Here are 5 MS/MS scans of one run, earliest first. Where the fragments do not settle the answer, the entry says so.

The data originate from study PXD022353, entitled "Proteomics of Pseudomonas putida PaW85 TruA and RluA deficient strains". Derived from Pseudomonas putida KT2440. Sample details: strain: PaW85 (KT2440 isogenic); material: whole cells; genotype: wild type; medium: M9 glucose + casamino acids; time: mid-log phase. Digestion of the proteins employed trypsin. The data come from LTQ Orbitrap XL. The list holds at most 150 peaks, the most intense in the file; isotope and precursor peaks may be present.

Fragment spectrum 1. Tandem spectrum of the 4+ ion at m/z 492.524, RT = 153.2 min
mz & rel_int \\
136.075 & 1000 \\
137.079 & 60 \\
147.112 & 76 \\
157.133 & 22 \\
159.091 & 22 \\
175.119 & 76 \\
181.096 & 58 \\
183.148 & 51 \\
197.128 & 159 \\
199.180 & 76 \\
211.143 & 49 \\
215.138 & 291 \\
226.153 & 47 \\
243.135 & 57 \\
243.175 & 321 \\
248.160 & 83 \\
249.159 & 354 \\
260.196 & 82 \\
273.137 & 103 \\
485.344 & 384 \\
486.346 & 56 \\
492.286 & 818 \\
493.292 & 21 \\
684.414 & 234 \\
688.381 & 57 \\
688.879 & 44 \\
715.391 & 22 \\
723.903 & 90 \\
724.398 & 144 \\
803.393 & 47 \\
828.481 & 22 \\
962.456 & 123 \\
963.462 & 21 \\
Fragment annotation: 136.075 (Y immonium), 137.079 (Y immonium iso1), 147.112 (y1), 215.138 (a2), 226.153 (int. PK), 243.135 (b2), 243.175 (y4 2+), 260.196 (y2), 485.344 (y4), 486.346 (y4 iso1), 688.381 (y12 2+), 688.879 (y12 2+ iso1), 715.391 (y6), 723.903 (y13 2+), 724.398 (y13 2+ iso1), 828.481 (y7)
Candidates, best first:
  ELYIASNAFKLDDPKLK isolated at M+2	99%
Bond coverage: 8 of 16 | Measured neutral mass: 1966.067 Da (M+2 peak)

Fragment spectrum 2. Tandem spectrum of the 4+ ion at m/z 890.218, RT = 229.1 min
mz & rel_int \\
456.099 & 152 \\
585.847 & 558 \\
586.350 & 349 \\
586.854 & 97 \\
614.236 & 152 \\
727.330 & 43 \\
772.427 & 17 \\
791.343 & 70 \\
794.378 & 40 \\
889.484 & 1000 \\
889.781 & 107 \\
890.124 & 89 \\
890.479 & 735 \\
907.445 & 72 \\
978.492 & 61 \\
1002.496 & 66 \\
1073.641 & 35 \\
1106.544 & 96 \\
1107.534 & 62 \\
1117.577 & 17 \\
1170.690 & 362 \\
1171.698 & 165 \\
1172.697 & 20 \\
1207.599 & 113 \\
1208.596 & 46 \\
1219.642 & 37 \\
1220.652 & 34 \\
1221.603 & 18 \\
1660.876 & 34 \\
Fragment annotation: 585.847 (y11 2+), 586.350 (y11 2+ iso1), 586.854 (y11 2+ iso2), 907.445 (b7), 978.492 (b19-H2O 2+), 1073.641 (y10), 1170.690 (y11), 1171.698 (y11 iso1), 1172.697 (y11 iso2), 1207.599 (b11), 1208.596 (b11 iso1), 1660.876 (b16)
Candidates, best first:
  EFYKPLETGAAPATALPESQGDIPPLGYALAQLK isolated at M+1	55%
  none of these	45%
Measured neutral mass: 3556.843 Da (M+1 peak)

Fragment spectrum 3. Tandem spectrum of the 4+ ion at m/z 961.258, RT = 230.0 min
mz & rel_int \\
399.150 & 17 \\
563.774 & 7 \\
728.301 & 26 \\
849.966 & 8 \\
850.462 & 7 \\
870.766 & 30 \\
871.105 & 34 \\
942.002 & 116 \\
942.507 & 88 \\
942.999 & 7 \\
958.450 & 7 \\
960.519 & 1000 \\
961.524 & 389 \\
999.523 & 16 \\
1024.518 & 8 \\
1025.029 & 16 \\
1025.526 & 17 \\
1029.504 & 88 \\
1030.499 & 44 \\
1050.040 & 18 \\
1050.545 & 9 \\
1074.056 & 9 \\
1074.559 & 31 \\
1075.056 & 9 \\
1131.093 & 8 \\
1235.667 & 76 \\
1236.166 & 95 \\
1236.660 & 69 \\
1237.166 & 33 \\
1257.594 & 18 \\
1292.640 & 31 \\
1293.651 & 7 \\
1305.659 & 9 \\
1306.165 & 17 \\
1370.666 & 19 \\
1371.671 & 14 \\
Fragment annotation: 563.774 (b11 2+), 958.450 (b9), 1024.518 (y19 2+), 1025.029 (y19 2+ iso1), 1025.526 (y19 2+ iso2), 1029.504 (b10), 1030.499 (b10 iso1), 1074.056 (y20 2+), 1074.559 (b21-H2O 2+), 1075.056 (b21-H2O 2+ iso1), 1235.667 (y23 2+), 1236.166 (y23 2+ iso1), 1236.660 (y23 2+ iso2), 1237.166 (y23 2+ iso3), 1257.594 (b12), 1292.640 (y12), 1293.651 (y12 iso1), 1370.666 (b13), 1371.671 (b13 iso1)
Candidates, best first:
  TEVHYGSALAPMLPILVSNDGRLLPQTFEGGTLQSK isolated at M+2	60%
  none of these	40%
Measured neutral mass: 3841.003 Da (M+2 peak)

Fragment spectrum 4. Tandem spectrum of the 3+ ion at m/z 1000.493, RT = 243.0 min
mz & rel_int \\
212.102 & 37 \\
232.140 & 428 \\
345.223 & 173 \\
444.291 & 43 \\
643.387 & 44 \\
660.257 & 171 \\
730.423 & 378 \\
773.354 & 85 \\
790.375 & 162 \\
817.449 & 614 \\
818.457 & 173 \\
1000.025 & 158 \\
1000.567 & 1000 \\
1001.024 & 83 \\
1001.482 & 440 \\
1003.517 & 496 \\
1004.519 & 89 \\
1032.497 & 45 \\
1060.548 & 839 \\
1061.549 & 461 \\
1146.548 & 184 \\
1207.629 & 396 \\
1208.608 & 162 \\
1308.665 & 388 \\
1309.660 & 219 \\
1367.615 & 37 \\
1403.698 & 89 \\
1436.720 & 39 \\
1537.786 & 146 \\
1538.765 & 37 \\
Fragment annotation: 212.102 (int. NP), 232.140 (y2), 345.223 (y3), 444.291 (y4), 643.387 (y6), 660.257 (b6-NH3), 730.423 (y7), 773.354 (b7-NH3), 790.375 (b7), 817.449 (y8), 818.457 (y8 iso1), 1003.517 (y9), 1004.519 (y9 iso1), 1032.497 (b9), 1060.548 (y10), 1061.549 (y10 iso1), 1146.548 (b10), 1207.629 (y11), 1308.665 (y12), 1309.660 (y12 iso1), 1436.720 (y13), 1537.786 (y14)
Candidates, best first:
  QDTGQFIEINPAFTQTFGWSSAQVLGR isolated at M+1	98%
Bond coverage: 15 of 26 | Measured neutral mass: 2998.457 Da (M+1 peak)

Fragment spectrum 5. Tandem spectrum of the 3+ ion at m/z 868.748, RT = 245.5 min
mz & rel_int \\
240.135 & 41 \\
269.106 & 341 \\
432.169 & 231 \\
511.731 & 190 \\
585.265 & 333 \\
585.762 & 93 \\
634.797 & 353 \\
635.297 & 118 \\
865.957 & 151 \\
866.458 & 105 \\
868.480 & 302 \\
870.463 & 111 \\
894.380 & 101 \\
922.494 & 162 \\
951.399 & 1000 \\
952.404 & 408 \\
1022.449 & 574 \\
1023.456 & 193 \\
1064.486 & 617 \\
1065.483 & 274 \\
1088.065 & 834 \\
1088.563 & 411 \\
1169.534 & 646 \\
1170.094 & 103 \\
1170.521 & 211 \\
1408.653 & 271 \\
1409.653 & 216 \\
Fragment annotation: 894.380 (y7), 951.399 (y8), 952.404 (y8 iso1), 1022.449 (b10), 1023.456 (b10 iso1), 1064.486 (y9), 1065.483 (y9 iso1), 1408.653 (b14-H2O), 1409.653 (b14-H2O iso1)
Candidates, best first:
  APPANDQQAEFVASILGDTEDTWK isolated at M+1	30%
  APPANDEQAQFVASILGDTEDTWK isolated at M+1	30%
  none of these	40%
Another sequence also explains some of the peaks.
Measured neutral mass: 2603.222 Da (M+1 peak)